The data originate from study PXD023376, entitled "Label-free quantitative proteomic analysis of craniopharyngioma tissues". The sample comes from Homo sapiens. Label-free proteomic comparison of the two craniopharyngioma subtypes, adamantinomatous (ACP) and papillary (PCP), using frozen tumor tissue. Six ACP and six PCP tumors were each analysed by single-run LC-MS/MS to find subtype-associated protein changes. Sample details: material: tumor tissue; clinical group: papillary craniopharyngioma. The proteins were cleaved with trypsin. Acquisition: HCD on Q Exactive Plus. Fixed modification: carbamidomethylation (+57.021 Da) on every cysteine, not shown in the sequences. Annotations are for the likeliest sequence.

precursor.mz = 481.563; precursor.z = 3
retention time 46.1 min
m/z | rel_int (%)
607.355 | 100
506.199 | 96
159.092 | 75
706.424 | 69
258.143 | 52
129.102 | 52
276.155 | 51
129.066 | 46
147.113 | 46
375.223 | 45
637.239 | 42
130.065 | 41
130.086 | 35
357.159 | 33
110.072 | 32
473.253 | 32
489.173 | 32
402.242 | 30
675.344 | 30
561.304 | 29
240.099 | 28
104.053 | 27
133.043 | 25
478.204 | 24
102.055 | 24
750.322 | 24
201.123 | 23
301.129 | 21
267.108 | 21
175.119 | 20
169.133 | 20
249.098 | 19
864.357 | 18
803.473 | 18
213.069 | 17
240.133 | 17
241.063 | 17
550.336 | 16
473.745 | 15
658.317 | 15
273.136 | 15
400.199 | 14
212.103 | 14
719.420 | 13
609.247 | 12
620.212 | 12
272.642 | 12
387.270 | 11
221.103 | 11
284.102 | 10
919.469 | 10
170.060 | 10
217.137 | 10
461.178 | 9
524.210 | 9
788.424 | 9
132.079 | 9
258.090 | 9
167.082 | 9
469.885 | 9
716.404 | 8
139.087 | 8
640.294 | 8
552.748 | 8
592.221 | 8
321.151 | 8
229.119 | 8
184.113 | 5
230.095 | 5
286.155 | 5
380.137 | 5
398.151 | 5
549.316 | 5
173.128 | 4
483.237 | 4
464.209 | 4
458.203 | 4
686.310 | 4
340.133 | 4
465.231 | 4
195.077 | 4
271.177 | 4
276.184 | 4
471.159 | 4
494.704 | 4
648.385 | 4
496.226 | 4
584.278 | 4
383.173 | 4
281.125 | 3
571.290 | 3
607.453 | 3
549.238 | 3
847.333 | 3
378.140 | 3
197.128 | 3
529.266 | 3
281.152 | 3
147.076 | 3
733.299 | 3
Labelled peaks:
- 147.113: y1+
- 276.155: y2+
- 375.223: y3+
- 561.304: y4+
- 281.152: y4++
- 675.344: y5+
- 788.424: y6+
- 919.469: y7+
- 524.210: b4+
- 129.102: y1-H2O+
- 130.086: y1-NH3+
- 258.143: y2-H2O+
- 272.642: y4-NH3++
- 658.317: y5-NH3+
- 584.278: y9-H2O++
- 240.099: b2-H2O+
- 506.199: b4-H2O+
- 637.239: b5-H2O+
- 750.322: b6-H2O+
- 864.357: b7-H2O+
- 102.055: a1+
- 201.123: internal-VE-CO
- 229.119: internal-VE
- 249.098: internal-EH-H2O
- 267.108: internal-EH
- 273.136: internal-NW-CO
- 286.155: internal-WV
- 301.129: internal-NW
- 380.137: internal-EHM-H2O
- 398.151: internal-EHM
- 400.199: internal-NWV
- 104.053: Imm-M
- 110.072: Imm-H
- 159.092: Imm-W
Matches:
* EQEHMINWVEK: almost certain, 99%
Modifications: none; Molecular formula: C63H95N17O20S; Theoretical neutral mass: 1441.6660 Da; Backbone bonds with an ion: 7 of 10; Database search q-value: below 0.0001; From protein: ATP synthase peripheral stalk subunit b, mitochondrial (ATP5PB, P24539); Position in protein: 211-221; Measured neutral mass: 1441.667 Da